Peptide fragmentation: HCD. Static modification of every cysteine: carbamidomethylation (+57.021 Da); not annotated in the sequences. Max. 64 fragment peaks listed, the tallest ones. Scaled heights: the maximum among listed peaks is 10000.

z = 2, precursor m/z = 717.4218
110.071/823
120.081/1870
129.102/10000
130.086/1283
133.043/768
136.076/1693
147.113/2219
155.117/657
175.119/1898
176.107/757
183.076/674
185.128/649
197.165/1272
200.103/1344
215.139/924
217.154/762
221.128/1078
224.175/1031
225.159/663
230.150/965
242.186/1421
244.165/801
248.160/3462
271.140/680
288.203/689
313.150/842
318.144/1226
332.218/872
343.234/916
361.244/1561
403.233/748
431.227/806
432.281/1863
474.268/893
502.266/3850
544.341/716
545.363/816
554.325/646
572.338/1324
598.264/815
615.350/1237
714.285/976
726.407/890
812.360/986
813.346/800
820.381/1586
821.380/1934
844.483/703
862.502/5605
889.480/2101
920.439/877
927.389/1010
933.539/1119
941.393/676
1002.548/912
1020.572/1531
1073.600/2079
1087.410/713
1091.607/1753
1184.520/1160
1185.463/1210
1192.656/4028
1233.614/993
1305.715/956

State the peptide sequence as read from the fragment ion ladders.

Taking the precursor at m/z 717.4218 with its charge of 2+, we get a neutral mass of 1432.829 Da.

With water plus a proton (19.018) as the starting point, the y ladder from the C-terminus reads:
y1 147.113: +128.095 = K
y2 248.160: +101.047 = T
y3 361.244: +113.084 = L/I
y4 432.281: +71.037 = A
y5 545.363: +113.082 = L/I
y 862.502: +317.139 = possibly M + W
y 933.539: +71.037 = A
y 1020.572: +87.033 = S
y 1091.607: +71.035 = A
y 1192.656: +101.049 = T
End of the y ladder to MH+: 241.18 = possibly K + L/I

The b ions, taken from the N-terminus, build up from a proton (1.007):
b2 242.186: +241.179 = possibly K + L/I
b3 343.234: +101.048 = T
b 572.338: +229.104 = possibly Q + T
b 726.407: +154.069 = possibly G + P
b 889.480: +163.073 = Y
b 1073.600: +184.120 = possibly A + L/I
Last b -> MH+ - H2O (whole peptide): 342.23 = a gap (residues unknown)

So far the sequence reads (241.179 Da)TASA(154.069 Da)YLALTK, with masses in place of the unread parts. Any L could be I.

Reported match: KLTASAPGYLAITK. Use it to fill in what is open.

KL weighs 241.179, for the gap of 241.179.
PG weighs 154.074, for the gap of 154.069.
Whole peptide: calculated 1432.829 Da, measured 1432.829.

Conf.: 99%
Assignments:
- y1-H2O, 129.102
- y8, 862.502
- y12, 1192.656
- int. PGYLA, 502.266
- y2, 248.160
- y1, 147.113
- b9, 889.480
- b11, 1073.600
- y4, 432.281
- y11, 1091.607
- Imm-Y, 136.076
- y3, 361.244
- y10, 1020.572
- b2, 242.186
- b6, 572.338
- y1-NH3, 130.086
- int. PGYLAI, 615.350
- int. PGY, 318.144
- y9, 933.539
- b2-H2O, 224.175
- y2-H2O, 230.150
- int. LT, 215.139
- b3, 343.234
- b8, 726.407
- int. SAPG, 313.150
- y5, 545.363
- int. PGYL, 431.227
- a6, 544.341
- b2-NH3, 225.159
- int. LA, 185.128
- b6-H2O, 554.325